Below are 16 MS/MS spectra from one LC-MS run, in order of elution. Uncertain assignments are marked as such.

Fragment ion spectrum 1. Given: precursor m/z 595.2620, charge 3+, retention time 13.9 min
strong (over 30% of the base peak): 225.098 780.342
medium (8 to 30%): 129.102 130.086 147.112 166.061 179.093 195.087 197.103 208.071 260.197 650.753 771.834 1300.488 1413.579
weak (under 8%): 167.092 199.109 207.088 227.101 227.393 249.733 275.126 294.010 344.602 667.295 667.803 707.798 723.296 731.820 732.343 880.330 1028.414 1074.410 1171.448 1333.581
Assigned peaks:
- y1-H2O, 129.10
- y1-NH3, 130.09
- y1, 147.11
- a2, 197.10
- internal PE-CO, 199.11
- b2-H2O, 207.09
- b2, 225.10
- internal PE, 227.10
- y2, 260.20
- y11++, 667.30
- y12-NH3++, 723.30
- y12++, 731.82
- y13-NH3++, 771.83
- y13++, 780.34
- y11, 1333.58
Sequences that fit:
#1 SHPENDEDREGEELK - 90%

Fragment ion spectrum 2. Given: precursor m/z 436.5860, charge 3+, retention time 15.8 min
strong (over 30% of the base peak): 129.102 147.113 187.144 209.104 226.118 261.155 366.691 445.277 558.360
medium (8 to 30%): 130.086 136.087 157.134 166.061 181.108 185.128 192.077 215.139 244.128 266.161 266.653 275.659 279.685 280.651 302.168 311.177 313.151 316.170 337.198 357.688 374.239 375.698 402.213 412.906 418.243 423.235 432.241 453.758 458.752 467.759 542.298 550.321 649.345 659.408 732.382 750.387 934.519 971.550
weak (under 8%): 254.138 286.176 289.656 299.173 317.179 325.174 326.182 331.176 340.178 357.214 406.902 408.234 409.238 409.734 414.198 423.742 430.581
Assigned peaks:
- y1-H2O, 129.10
- y1-NH3, 130.09
- y1, 147.11
- internal IA-CO, 157.13
- a2, 181.11
- internal IA, 185.13
- internal TI-CO, 187.14
- b2, 209.10
- internal TI, 215.14
- y2-NH3, 244.13
- y2, 261.16
- internal HK, 266.16
- y5++, 279.69
- b6-H2O++, 280.65
- internal ATI, 286.18
- b6++, 289.66
- internal ALN, 299.17
- internal PGSA, 313.15
- b7-H2O++, 316.17
- b7++, 325.17
- b3, 337.20
- y3-NH3, 357.21
- b8-H2O++, 366.69
- y3, 374.24
- b8++, 375.70
- y8++, 409.24
- y12+++, 412.91
- internal PGSAT, 414.20
- b9-H2O++, 423.24
- p-H2O+++, 430.58
- b9++, 432.24
- y4, 445.28
- b10-H2O++, 458.75
- b10++, 467.76
- y11++, 550.32
- y5, 558.36
- b7, 649.35
- y6, 659.41
- b8-H2O, 732.38
- b8, 750.39
- b10, 934.52
- y10, 971.55
Sequences that fit:
#1 AHKPGSATIALNK - 99%

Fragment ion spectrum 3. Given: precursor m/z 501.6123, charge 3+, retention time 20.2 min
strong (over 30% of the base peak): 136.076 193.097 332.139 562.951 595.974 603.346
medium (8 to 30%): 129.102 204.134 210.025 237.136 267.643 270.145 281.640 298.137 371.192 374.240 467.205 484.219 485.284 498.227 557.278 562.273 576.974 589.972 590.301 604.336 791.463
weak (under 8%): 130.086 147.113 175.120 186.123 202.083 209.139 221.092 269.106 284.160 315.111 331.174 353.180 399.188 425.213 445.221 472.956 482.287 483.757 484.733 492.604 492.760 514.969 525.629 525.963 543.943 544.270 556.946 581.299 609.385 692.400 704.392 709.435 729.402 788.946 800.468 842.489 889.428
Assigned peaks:
- y1-H2O, 129.10
- y1-NH3, 130.09
- y1, 147.11
- y2-H2O, 186.12
- y2, 204.13
- a2, 209.14
- b2, 237.14
- b5++, 281.64
- b6++, 331.17
- b4, 425.21
- b5, 562.27
- y6, 729.40
- y7, 842.49
Sequences that fit:
#1 HVSTHVIFLHQGK - 90%

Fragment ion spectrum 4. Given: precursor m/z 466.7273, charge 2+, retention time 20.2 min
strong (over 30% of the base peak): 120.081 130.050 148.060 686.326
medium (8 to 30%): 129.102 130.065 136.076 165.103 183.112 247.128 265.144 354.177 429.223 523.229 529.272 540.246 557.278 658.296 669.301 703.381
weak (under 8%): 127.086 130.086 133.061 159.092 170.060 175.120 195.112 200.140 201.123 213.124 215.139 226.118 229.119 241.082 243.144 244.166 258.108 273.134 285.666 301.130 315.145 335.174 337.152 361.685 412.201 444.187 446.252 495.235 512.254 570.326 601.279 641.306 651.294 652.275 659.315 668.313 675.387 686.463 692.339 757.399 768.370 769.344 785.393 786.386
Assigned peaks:
- y1-H2O, 130.05
- y1, 148.06
- imm W, 159.09
- b2-NH3, 226.12
- y2-H2O, 229.12
- b2, 243.14
- y2, 247.13
- internal QE, 258.11
- internal NW-CO, 273.13
- internal NW, 301.13
- internal WQ, 315.15
- b3-NH3, 412.20
- b3, 429.22
- internal WQE, 444.19
- b4, 557.28
- b5-H2O, 668.31
- b5-NH3, 669.30
- b5, 686.33
- a6, 757.40
- b6-NH3, 768.37
- b6, 785.39
Sequences that fit:
#1 KNWQEVE - 98%

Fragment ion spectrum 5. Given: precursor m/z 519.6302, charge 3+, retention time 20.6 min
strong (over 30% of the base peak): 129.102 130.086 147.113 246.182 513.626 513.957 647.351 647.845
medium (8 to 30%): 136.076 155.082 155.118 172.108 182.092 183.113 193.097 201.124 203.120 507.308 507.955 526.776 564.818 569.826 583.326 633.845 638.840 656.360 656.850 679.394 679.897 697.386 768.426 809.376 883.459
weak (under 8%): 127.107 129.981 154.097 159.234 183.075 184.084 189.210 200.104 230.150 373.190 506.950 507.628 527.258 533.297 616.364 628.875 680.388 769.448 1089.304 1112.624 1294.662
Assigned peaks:
- y1-H2O, 129.10
- y1-NH3, 130.09
- y1, 147.11
- a2, 172.11
- b2-H2O, 182.09
- b2-NH3, 183.08
- b2, 200.10
- internal TK, 230.15
- y2, 246.18
- y10++, 507.31
- p-H2O+++, 513.63
- p-NH3+++, 513.96
- b11-NH3++, 526.78
- y11++, 564.82
- b12-NH3++, 583.33
- y6, 616.36
- y12++, 628.88
- b13-H2O++, 647.35
- b13-NH3++, 647.85
- b13++, 656.36
- y13++, 679.39
- y13++ M+1, 679.90
- b14-NH3++, 697.39
- b13-NH3, 1294.66
Sequences that fit:
#1 QATKDAGRIAGLEVK - 99%

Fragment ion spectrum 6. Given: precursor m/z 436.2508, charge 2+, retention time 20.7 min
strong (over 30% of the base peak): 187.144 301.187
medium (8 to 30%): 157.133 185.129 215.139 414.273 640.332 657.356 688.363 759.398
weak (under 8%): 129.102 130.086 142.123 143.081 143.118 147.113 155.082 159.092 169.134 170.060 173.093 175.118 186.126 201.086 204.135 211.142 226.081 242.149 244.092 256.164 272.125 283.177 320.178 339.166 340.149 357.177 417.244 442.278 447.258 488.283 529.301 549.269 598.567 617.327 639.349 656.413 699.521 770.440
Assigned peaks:
- y1-H2O, 129.10
- y1-NH3, 130.09
- y1, 147.11
- internal PG, 155.08
- y2-H2O, 186.13
- a2, 187.14
- y2, 204.14
- internal LP, 211.14
- b2, 215.14
- internal IQ, 242.15
- internal QD, 244.09
- y3-H2O, 283.18
- y3, 301.19
- y6-H2O++, 320.18
- internal IQD, 357.18
- y4, 414.27
- y5, 529.30
- y6-H2O, 639.35
- y6-NH3, 640.33
- y6, 657.36
- y7, 770.44
Sequences that fit:
#1 TIQDLPGK - 90%

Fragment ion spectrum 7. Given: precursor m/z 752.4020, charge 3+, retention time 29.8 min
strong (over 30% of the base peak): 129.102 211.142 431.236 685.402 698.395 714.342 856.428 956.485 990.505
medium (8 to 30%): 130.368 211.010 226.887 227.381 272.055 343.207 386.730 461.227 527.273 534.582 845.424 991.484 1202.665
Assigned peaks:
- y1-H2O, 129.10
- internal PL, 211.14
- y3, 431.24
- b9++, 527.27
- y6, 698.40
- b6, 714.34
- b15++, 856.43
- b8, 956.49
- y8, 990.51
- y10, 1202.67
Sequences that fit:
#1 VLRDDDNKPLVYEPGLHFK - 90%

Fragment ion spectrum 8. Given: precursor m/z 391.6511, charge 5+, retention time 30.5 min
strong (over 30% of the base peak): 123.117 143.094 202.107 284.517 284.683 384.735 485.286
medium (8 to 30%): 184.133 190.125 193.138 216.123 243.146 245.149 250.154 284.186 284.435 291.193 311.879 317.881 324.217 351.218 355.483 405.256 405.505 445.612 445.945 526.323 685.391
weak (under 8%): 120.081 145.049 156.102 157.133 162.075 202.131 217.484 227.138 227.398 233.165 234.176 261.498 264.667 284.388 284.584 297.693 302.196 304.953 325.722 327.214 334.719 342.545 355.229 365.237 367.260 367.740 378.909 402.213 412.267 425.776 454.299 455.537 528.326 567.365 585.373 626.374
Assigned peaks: no ion series assigned
Sequences that fit: not identified

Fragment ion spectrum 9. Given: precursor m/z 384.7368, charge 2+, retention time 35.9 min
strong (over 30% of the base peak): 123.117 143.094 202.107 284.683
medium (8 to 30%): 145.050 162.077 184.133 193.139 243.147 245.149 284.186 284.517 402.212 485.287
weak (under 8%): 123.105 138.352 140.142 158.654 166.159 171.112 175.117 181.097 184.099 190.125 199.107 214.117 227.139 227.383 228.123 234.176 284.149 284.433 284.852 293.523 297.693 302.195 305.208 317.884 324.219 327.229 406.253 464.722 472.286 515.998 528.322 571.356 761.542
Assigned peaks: no ion series assigned
Sequences that fit: not identified

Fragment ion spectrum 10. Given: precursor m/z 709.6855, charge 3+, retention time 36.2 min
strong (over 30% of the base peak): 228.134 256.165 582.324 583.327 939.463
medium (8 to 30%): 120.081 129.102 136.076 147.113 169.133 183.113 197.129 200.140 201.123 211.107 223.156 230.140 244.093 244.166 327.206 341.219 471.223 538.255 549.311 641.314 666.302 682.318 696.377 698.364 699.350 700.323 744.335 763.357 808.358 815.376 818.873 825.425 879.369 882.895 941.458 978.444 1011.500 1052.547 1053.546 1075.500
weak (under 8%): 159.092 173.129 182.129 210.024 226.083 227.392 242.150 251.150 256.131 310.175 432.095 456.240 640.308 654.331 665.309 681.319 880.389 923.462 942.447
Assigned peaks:
- imm F, 120.08
- imm Y, 136.08
- a2, 223.16
- internal VAG, 228.13
- b2, 251.15
- y9++, 538.26
- b5, 549.31
- b6, 696.38
- y6-CH4SO, 744.34
- y7-CH4SO, 815.38
- b7, 825.43
- y7, 879.37
- b8, 939.46
- y8, 978.44
- y9-CH4SO, 1011.50
- b9, 1052.55
- y9, 1075.50
Sequences that fit:
#1 HILANFENLPVAGEYM[Oxidation]HR - 90%

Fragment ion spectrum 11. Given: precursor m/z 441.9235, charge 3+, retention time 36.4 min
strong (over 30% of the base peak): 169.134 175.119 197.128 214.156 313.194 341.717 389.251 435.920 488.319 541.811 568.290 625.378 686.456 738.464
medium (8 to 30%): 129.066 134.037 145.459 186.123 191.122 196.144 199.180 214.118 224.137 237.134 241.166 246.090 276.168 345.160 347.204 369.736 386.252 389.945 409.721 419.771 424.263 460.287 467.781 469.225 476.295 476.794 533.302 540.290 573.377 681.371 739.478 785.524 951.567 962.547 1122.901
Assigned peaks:
- y1, 175.12
- y3-H2O++, 186.12
- internal NV, 214.12
- a2, 214.16
- b2-H2O, 224.14
- internal HV, 237.13
- internal MN, 246.09
- y2, 276.17
- y5++, 313.19
- internal MNV, 345.16
- y6++, 369.74
- y3, 389.25
- b7-H2O++, 409.72
- p-H2O+++, 435.92
- y8-NH3++, 467.78
- b4-H2O, 469.23
- y8++, 476.30
- y8++ M+1, 476.79
- y4, 488.32
- y9-NH3++, 533.30
- y9++, 541.81
- b5-H2O, 568.29
- y5, 625.38
- b6-H2O, 681.37
- y6, 738.46
- y8, 951.57
Sequences that fit:
#1 QLMNVLHVITR - 99%

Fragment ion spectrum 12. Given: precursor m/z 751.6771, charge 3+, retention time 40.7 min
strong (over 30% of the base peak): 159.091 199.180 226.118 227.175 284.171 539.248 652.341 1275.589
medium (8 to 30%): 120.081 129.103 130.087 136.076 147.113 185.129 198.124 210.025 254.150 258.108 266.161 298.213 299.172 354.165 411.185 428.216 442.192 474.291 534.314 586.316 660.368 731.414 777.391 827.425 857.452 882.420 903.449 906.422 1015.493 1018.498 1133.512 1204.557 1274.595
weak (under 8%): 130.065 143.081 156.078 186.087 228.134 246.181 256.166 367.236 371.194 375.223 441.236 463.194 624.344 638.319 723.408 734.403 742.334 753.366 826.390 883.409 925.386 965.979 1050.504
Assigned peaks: no ion series assigned
Sequences that fit: no peptide assigned

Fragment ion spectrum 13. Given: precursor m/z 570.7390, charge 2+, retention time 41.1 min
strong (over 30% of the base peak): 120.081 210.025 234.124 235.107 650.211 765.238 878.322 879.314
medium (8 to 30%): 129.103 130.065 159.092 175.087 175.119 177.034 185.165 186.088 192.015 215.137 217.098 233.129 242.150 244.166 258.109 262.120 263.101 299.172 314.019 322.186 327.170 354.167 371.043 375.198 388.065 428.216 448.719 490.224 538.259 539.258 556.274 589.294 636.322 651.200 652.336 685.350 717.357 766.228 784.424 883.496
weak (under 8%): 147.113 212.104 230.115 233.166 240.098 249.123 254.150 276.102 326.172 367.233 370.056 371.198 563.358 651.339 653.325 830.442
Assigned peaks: no ion series assigned
Sequences that fit: no peptide assigned
Some peaks fit a peptide that may have been co-isolated: KGDEIAAVVLQVDAER (3+), giving y1 175.12, y3 375.20, y4 490.22, y5 589.29, b7 685.35, y6 717.36, b8 784.42, y7 830.44

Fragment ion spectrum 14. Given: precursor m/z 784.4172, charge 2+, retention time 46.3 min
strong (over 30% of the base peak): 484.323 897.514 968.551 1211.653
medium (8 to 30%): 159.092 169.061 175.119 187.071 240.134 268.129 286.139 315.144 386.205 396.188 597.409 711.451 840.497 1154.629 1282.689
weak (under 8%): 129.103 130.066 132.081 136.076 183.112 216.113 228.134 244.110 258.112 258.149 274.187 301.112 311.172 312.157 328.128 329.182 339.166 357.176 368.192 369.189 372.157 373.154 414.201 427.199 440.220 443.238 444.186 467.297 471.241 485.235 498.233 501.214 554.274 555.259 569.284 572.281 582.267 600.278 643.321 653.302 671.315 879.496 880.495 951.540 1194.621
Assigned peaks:
- imm W, 159.09
- b2-H2O, 169.06
- y1, 175.12
- b2, 187.07
- internal GW-CO, 216.11
- internal NL, 228.13
- internal GW, 244.11
- b3-H2O, 268.13
- y2, 274.19
- b3, 286.14
- internal GEN, 301.11
- internal AGW, 315.14
- a4, 329.18
- b4-H2O, 339.17
- b4, 357.18
- a5, 386.21
- b5-H2O, 396.19
- b5, 414.20
- internal WAGE, 444.19
- y4-NH3, 467.30
- y4, 484.32
- a6, 572.28
- b6-H2O, 582.27
- y5, 597.41
- b6, 600.28
- a7, 643.32
- b7-H2O, 653.30
- b7, 671.32
- y6, 711.45
- y7, 840.50
- y8-H2O, 879.50
- y8-NH3, 880.50
- y8, 897.51
- y9, 968.55
- y10, 1154.63
- y11-NH3, 1194.62
- y11, 1211.65
- y12, 1282.69
Sequences that fit:
#1 EGVAGWAGENLPLVR - 99%

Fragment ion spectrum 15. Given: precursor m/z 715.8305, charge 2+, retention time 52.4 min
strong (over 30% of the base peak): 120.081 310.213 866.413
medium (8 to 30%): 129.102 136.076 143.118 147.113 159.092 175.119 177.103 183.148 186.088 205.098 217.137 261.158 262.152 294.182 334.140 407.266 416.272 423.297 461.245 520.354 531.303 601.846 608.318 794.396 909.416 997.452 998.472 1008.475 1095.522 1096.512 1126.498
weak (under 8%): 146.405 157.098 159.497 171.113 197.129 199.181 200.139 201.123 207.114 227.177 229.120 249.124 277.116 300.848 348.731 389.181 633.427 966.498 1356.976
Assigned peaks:
- imm F, 120.08
- imm W, 159.09
- y1, 175.12
- y6-NH3++, 389.18
- y4, 461.25
- y5, 608.32
- y6, 794.40
- y7, 909.42
- y8, 1008.48
- y9, 1095.52
Sequences that fit:
#1 MGFSVDWFTQGR - 99%

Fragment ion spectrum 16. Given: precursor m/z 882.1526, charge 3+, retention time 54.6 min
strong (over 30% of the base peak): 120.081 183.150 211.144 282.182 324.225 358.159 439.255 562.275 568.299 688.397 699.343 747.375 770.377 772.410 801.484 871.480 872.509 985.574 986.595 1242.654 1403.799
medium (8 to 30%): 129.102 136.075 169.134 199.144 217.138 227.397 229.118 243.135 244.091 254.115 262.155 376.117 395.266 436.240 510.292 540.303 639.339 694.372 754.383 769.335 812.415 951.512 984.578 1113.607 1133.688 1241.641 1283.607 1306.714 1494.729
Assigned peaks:
- imm F, 120.08
- internal API, 282.18
- b9++, 436.24
- b6, 562.28
- y6, 688.40
- b8, 772.41
- y7, 801.48
- b9, 871.48
- y8, 872.51
- b10, 984.58
- b10 M+1, 985.57
- b11, 1113.61
- b12, 1241.64
- b12 M+1, 1242.65
- y12, 1306.71
- y13, 1403.80
Sequences that fit:
#1 APHQGAPIVIEQPSSFLAISDLVVR - 90%

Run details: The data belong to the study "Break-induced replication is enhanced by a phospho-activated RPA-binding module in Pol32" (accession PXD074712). Organisms in this study: Escherichia coli and Saccharomyces cerevisiae. Experimental condition: material: recombinant Trx-Pol32 RBM (aa 248-264) fusion protein expressed in E. coli; treatment: in vitro kinase reaction with TAP-tagged Cdc7. Protease for the digest: trypsin. Which instrument and fragmentation? Orbitrap Exploris 480 and HCD.